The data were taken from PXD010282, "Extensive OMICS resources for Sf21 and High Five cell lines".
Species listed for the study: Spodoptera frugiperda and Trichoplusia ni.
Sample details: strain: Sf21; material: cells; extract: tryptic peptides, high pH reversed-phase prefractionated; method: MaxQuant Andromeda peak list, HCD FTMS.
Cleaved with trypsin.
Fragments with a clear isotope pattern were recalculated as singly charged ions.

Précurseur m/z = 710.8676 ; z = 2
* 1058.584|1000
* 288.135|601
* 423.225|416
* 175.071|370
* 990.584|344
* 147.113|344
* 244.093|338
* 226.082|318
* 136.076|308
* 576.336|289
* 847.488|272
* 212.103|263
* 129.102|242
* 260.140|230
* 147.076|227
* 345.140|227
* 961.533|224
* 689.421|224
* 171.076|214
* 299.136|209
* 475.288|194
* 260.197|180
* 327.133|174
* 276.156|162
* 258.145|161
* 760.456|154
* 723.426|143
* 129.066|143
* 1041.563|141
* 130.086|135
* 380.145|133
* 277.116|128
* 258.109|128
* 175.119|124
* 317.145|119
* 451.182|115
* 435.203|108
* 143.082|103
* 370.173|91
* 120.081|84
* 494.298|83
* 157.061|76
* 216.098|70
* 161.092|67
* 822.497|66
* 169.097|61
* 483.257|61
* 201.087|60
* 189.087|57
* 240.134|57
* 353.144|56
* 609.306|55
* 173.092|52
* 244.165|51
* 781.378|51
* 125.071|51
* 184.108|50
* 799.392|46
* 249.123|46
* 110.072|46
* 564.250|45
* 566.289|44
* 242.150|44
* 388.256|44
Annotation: y1 +K (147.113), y2 +L (260.197), y3 +Q (388.256), y4 +S (475.288), y5 +T (576.336), y6 +L (689.421), y7 +A (760.456), y8 +S (847.488), y9 +N (961.533), y10 +P (1058.584), b2 +SS (175.071), y1-H2O (129.102), y1-NH3 (130.086), y10-NH3 (1041.563), b2-H2O (157.061), b3-H2O (244.093), b4-H2O (345.140), a2 (147.076), internal-ST-CO (161.092), internal-ST-H2O (171.076), internal-PN-CO (184.108), internal-ST (189.087), internal-PN (212.103), internal-SQ (216.098), internal-QL (242.150), internal-PNS (299.136), internal-TSQ (317.145), internal-PNSA (370.173), internal-PNSAL (483.257)
ID: SSSTPNSALTSQLK 99%
Elemental formula: C58H101N17O24
Calculated monoisotopic mass: 1419.7205 Da
Precursor mass error: +0.1 ppm
Cleavages seen: 11 of 13
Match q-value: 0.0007
Organism: Spodoptera frugiperda
Precursor neutral mass: 1419.721 Da
Order not fixed by the main ion series: S3-T4